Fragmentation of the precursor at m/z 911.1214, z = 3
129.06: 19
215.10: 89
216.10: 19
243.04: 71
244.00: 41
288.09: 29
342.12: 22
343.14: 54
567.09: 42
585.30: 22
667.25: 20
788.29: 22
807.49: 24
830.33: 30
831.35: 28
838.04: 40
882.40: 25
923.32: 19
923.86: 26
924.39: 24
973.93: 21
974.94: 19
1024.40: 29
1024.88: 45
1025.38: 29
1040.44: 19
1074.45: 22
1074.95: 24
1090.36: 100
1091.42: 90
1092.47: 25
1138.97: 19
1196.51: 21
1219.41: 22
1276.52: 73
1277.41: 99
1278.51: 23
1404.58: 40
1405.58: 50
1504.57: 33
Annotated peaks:
y2 288.09
y5 667.25
y6 830.33
y8 1090.36
y9 1219.41
y10 1276.52
y11 1404.58
y16^2 923.86
y17^2 973.93
y18^2 1024.88
y19^2 1074.45
y20^2 1138.97
b2 243.04
b3 342.12
b5 585.30
a2 215.10
Call: ELVNEVTTGEGVVKGEPYYYSEIR
Match confidence: firm
Lower-ranked matches: none found
Mods: none; Precursor error: +1.3 ppm; Matched intensity: 44%; Cleavages seen: 14 of 23; Protein's organism: Trichodesmium erythraeum

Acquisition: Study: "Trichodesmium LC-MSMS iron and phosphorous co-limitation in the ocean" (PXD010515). Material from Trichodesmium erythraeum IMS101 was analysed. Sample conditions: strain: IMS101. The proteins were cleaved with trypsin. For these measurements the instrument was Orbitrap Fusion. Low-resolution MS/MS; allow 0.5 m/z on fragment masses.